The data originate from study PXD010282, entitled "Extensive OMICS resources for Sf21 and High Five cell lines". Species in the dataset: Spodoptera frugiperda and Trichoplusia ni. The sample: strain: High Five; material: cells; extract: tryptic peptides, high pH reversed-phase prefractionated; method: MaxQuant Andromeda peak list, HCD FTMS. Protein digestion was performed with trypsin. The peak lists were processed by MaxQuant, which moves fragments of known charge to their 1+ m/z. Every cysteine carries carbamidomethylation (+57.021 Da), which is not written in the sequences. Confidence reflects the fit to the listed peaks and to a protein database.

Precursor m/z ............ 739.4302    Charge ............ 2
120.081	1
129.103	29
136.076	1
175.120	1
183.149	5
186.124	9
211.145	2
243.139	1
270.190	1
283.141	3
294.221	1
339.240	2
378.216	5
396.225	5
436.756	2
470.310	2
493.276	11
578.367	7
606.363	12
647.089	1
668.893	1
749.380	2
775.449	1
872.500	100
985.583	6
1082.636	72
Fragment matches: 120.081 imm(F) | 175.120 y1 | 183.149 PI-CO internal | 186.124 GK internal | 211.145 PI internal | 283.141 N[Ammonia-loss]GK internal | 339.240 KPI internal | 378.216 b4-H2O | 396.225 b4 | 436.756 y8++ | 470.310 y4 | 493.276 b5 | 578.367 a6 | 606.363 b6 | 775.449 y7 | 872.500 y8 | 985.583 y9 | 1082.636 y10
Peptide: LN[Ammonia-loss]GKPIPGTFPVVR (speculative, 35%) / something else (fair, 65%)
Precursor neutral mass: 1476.846 Da